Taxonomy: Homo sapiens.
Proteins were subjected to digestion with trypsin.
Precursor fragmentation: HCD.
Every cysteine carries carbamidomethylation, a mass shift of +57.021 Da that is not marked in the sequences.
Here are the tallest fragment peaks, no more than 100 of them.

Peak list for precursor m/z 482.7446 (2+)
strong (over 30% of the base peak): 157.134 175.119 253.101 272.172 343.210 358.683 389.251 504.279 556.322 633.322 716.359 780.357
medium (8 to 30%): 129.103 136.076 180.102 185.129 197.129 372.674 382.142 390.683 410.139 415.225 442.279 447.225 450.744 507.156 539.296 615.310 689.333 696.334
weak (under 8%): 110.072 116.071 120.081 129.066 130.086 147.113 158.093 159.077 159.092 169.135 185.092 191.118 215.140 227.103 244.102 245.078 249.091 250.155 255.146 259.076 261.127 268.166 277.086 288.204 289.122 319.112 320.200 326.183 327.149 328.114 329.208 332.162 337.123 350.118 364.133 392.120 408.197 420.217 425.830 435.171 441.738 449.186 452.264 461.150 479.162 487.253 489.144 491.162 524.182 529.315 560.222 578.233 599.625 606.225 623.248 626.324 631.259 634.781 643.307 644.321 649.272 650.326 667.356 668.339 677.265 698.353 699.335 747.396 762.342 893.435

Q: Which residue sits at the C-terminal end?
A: R, arginine.

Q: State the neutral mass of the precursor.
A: The expression (m/z − 1.00728) × 2 evaluates to 963.475 Da.

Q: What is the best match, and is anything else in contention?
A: ALM(ox)EDTLR - confident, 99%

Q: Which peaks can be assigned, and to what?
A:
y1 +R 175.119
y2 +L 288.204
y3 +T 389.251
y4 +D 504.279
y5 +E 633.322
y6 +M(ox) 780.357
y6(2+) 390.683
y7 +L 893.435
y7(2+) 447.225
b2 +AL 185.129
b3 +M(ox) 332.162
y1-17 158.093
y4-17 487.253
y5-18 615.310
y6-64 716.359
y6-18 762.342
y6-64(2+) 358.683
y7-64(2+) 415.225
b3-64 268.166
a2 157.134
precursor-64(2+) 450.744

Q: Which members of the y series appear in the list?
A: y1, y2, y3, y4, y5, y6 and y7.